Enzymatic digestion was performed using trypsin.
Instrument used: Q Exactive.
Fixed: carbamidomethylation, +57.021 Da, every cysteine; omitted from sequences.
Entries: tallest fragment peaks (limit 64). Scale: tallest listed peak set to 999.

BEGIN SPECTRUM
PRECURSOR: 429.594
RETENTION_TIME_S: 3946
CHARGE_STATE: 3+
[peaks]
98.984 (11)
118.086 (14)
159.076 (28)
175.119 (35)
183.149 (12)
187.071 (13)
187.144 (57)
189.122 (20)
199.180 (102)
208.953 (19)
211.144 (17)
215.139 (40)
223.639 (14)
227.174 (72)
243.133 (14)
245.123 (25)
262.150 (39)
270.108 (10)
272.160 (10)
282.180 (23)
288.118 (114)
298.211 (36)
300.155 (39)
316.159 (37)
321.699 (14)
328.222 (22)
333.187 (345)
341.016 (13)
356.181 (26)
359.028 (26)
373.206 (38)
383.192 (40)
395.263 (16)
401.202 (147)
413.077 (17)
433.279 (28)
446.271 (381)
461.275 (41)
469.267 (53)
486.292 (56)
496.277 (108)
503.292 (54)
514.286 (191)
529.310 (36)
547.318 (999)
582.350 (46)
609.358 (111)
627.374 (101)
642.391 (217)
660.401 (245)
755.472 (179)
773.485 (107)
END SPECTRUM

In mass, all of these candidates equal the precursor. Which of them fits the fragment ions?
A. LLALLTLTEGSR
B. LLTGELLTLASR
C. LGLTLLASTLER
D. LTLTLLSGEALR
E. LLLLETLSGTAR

Candidate B. Matched fragment ions of the b and y series: 4 for A, 12 for B, 1 for C, 4 for D and 2 for E.

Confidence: near certain
Ions assigned:
159.076 internal TG
175.119 y1
187.071 internal GE
187.144 internal LT-CO
199.180 a2
215.139 internal LT
223.639 y4^2+
227.174 b2
243.133 internal EL
245.123 y2-NH3
262.150 y2
270.108 internal TGE-H2O
272.160 internal LTG
288.118 internal TGE
300.155 internal GEL
316.159 y3-NH3
321.699 y6-H2O^2+
328.222 b3
333.187 y3
373.206 internal TLAS
401.202 internal LTGE
446.271 y4
486.292 a5
496.277 b5-H2O
514.286 b5
529.310 y5-H2O
547.318 y5
609.358 b6-H2O
627.374 b6
642.391 y6-H2O
660.401 y6
755.472 y7-H2O
773.485 y7